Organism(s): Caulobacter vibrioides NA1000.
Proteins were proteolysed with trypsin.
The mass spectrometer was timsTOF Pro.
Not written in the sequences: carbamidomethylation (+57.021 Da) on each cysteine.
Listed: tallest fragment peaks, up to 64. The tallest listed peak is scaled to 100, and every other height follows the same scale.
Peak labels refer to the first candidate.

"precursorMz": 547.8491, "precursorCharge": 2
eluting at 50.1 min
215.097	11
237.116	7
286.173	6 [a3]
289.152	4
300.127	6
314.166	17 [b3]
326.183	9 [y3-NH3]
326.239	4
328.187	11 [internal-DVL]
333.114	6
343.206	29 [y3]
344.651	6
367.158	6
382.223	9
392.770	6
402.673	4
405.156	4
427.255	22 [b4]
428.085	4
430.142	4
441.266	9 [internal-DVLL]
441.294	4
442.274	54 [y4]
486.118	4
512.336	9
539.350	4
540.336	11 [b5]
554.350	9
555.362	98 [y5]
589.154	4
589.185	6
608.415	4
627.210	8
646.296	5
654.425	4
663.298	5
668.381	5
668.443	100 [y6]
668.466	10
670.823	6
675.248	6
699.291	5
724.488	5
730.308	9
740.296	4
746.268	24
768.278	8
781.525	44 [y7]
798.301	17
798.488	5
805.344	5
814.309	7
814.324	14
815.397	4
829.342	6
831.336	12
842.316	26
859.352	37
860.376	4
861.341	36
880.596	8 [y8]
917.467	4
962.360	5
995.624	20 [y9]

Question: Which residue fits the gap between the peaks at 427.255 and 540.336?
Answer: Between the peaks lies a gap of 113.081, matching leucine or isoleucine (L/I), for which the residue mass is 113.084.

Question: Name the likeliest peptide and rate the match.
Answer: VDVLLLVPAR
How sure: very high, 99%
Not ruled out: nothing close

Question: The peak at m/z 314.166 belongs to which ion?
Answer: m/z 314.166 is due to b3, that is, the first 3 residues (VDV), charge 1+.

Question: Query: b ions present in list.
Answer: b3, b4 and b5.

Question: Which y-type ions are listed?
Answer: y3, y4, y5, y6, y7, y8 and y9.